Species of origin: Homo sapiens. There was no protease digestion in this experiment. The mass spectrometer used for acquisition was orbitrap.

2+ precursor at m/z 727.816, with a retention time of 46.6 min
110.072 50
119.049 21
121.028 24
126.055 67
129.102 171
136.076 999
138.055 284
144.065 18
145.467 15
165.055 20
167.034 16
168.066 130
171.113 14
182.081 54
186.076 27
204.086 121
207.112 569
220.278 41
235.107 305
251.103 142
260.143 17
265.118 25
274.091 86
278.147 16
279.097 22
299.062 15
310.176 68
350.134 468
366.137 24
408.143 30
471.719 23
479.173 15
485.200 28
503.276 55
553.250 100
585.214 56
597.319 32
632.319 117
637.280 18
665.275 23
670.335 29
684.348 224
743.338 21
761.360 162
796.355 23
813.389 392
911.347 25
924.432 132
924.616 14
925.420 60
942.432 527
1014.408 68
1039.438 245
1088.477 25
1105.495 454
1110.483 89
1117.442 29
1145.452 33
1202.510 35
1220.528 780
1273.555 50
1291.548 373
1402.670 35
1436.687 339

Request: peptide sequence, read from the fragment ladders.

Taking the precursor at m/z 727.816 with its charge of 2+, we get a neutral mass of 1453.617 Da.

y ladder, read from the C-terminal end, beginning with water plus a proton (19.018):
y1 182.081: +163.063 = Y
y2 310.176: +128.095 = K
y4 597.319: +287.143 = a mass that would fit M + R, or T + W
y5 684.348: +87.029 = S
y6 813.389: +129.041 = E
y7 942.432: +129.043 = E
y8 1105.495: +163.063 = Y
y9 1220.528: +115.033 = D
y10 1291.548: +71.020 = A
MH+ minus the last y ion: 163.08 = Y

Beginning at a proton (1.007), read the b ions from the N-terminus:
b2 235.107: +234.100 = a mass that would fit A + Y, or F + S, or H + P
b3 350.134: +115.027 = D
b 1014.408: +664.274 = a gap that this step does not resolve
b 1145.452: +131.044 = M
b 1273.555: +128.103 = K
Difference between MH+ less water and the last b ion: 163.06 = Y

Between the cleavages of b 1014.408 and y 597.319, by the precursor mass: 156.09 = R

Result: YADYEESRMKY, 1453.618 Da (calculated).

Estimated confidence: 99%
Identified fragments: immonium Y at 136.076 | y9 at 1220.528 | a2 at 207.112 | y7 at 942.432 | b3 at 350.134 | y8 at 1105.495 | y6 at 813.389 | y10 at 1291.548 | b2 at 235.107 | y5 at 684.348 | internal DY-CO at 251.103 | y8++ at 553.250 | y2 at 310.176 | b8 at 1014.408 | internal SRMK at 503.276 | y1 at 182.081 | b10 at 1273.555 | y9-H2O at 1202.510 | b9 at 1145.452 | y4 at 597.319 | y8-NH3 at 1088.477 | y7++ at 471.719 | internal DY at 279.097 | b10++ at 637.280 | internal MK at 260.143 | internal ADYE at 479.173